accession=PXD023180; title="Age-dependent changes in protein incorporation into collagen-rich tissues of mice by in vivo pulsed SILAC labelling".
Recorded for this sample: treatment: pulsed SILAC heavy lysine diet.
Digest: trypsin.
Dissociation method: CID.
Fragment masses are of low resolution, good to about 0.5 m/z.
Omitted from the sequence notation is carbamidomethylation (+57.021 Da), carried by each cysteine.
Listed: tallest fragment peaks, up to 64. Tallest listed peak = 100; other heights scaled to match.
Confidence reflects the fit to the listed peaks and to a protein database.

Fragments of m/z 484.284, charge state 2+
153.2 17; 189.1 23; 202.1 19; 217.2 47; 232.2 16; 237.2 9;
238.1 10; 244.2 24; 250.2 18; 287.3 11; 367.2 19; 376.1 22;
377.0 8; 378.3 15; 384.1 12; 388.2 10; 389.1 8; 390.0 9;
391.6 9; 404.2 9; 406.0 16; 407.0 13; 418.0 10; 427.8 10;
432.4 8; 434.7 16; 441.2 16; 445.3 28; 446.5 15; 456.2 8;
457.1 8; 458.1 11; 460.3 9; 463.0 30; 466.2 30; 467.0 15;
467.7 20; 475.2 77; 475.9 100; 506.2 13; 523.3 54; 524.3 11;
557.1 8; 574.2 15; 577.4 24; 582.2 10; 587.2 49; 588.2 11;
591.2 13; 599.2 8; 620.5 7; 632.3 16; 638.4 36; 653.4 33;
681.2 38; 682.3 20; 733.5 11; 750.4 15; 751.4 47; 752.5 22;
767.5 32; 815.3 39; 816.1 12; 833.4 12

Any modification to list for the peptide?
Yes. To report: a heavy SILAC label on K7 and a heavy SILAC label on K8.

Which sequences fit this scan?
SEIDHVK[Label:13C(6)]K[Label:13C(6)], confident

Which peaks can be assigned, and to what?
{"153.2": "y1", "287.3": "y2", "523.3": "y4", "638.4": "y5", "751.4": "y6", "217.2": "b2", "445.3": "b4", "582.2": "b5", "681.2": "b6", "815.3": "b7", "620.5": "y5-H2O", "733.5": "y6-H2O", "189.1": "a2", "475.2": "prec-H2O++", "524.3": "y4 isotope", "682.3": "b6 isotope", "752.5": "y6 isotope"}

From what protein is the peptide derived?
Keratin, type II cytoskeletal 6A (Krt6a, P50446), residues 382 to 389 (other genes whose proteins hold it: 4).